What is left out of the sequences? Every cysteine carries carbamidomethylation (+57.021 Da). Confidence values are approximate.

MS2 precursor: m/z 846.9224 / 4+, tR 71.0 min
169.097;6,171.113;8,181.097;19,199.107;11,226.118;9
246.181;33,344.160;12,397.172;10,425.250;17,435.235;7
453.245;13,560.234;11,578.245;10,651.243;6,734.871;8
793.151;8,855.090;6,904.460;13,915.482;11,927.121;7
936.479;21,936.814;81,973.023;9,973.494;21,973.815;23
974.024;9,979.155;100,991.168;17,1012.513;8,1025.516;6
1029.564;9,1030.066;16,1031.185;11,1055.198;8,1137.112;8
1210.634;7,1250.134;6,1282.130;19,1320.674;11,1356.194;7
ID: TDPTYPAGYM(+15.99)DVITLEKTGEFFRLVYDVK
Confidence in the match: 60%
Measured neutral mass: 3383.660 Da
Ions assigned:
m/z 246.181: y2
m/z 936.479: y24+++
m/z 1030.066: y17++ M+1
m/z 560.234: b5-H2O
m/z 397.172: b4-H2O
m/z 578.245: b5
m/z 1029.564: y17++
m/z 973.023: y16++

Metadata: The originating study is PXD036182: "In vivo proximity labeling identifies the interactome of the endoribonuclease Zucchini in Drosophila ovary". Species: Drosophila melanogaster. Sample details: material: ovary; extract: streptavidin-enriched biotinylated peptides. Proteolysis: trypsin. The spectra come from Orbitrap Eclipse, and fragmentation was by HCD.